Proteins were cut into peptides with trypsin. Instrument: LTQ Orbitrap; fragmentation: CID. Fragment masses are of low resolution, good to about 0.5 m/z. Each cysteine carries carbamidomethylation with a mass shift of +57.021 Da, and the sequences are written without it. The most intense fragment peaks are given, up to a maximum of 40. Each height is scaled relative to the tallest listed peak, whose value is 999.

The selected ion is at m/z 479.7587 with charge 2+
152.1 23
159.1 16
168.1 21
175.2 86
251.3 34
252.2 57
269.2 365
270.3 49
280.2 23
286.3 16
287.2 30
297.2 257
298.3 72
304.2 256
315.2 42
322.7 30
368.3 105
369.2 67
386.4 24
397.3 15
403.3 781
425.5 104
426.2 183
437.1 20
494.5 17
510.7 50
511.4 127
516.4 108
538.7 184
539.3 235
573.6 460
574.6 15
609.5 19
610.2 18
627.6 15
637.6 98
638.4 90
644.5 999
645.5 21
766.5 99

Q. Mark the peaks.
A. {"y1 +R": 175.2, "y2 +E": 304.2, "y3 +V": 403.3, "y4 +L": 516.4, "y5 +G": 573.6, "y6 +A": 644.5, "y6^2": 322.7, "b2 +QW": 315.2, "b2-H2O": 297.2, "b3-H2O": 368.3, "b4-NH3": 426.2, "b5-NH3": 539.3, "b7-H2O": 766.5, "y5 M+1": 574.6, "y6 M+1": 645.5}

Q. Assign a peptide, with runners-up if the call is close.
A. QWAGLVER, probability 99%

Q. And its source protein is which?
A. Apolipoprotein E (APOE, P18650, Sus scrofa), residues 292 to 299; the same sequence is also encoded elsewhere (other genes: 3).

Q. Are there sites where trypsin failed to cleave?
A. The peptide contains none.

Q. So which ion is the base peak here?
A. m/z 644.5 is y6: the last 6 residues (AGLVER), charge 1+.

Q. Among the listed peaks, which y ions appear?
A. y1, y2, y3, y4, y5 and y6.